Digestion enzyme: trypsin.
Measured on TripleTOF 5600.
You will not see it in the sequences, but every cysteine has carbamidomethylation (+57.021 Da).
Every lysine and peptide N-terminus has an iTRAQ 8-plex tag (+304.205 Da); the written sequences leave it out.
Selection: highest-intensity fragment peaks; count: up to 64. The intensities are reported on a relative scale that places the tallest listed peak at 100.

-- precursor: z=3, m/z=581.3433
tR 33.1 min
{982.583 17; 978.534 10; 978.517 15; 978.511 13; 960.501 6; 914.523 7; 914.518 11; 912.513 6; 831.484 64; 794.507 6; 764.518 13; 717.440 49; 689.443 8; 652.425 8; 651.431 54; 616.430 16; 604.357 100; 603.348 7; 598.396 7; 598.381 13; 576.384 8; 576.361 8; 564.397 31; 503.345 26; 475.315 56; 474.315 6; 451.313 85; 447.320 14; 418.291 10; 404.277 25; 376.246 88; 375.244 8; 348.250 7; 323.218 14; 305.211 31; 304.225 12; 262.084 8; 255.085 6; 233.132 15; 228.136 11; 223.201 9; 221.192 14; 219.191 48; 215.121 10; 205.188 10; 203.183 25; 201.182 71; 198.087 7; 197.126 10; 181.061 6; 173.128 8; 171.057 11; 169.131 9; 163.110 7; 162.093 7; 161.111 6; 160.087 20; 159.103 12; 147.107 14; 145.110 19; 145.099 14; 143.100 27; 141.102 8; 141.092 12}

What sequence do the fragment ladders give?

From precursor m/z 581.3433 and charge 3+, the neutral mass comes to 1741.008 Da.

From the C-terminus, the y series, with water plus one proton (19.018) as its origin:
y1 451.313: +432.295 = K(+304.21)
y2 564.397: +113.084 = L/I
y3 651.431: +87.034 = S
y4 764.518: +113.087 = L/I
Intact peptide (MH+) less the final y ion: 977.50 = a gap that this step does not resolve

b ladder as read from the N-terminus, with a proton (1.007) as the base:
b1 376.246: +375.239 = A with the terminal +304.21
b2 475.315: +99.069 = V
b3 604.357: +129.042 = E
b4 717.440: +113.083 = L/I
b5 831.484: +114.044 = N
b6 978.517: +147.033 = M(+15.99)

The matched peptide is AVELNM[+15.9949]ISLK, calculated mass 1741.027 Da. Note that the steps do not separate L from I.

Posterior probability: 0.99
Matched peaks: y1 at 451.313, y2 at 564.397, y3 at 651.431, y4 at 764.518, b1 at 376.246, b2 at 475.315, b3 at 604.357, b4 at 717.440, b5 at 831.484, b6 at 978.517, b6-64 at 914.518, b6-18 at 960.501, a1 at 348.250, a2 at 447.320, a3 at 576.361, a4 at 689.443, internal-NM[+15.9949] at 262.084, whole tag at 305.211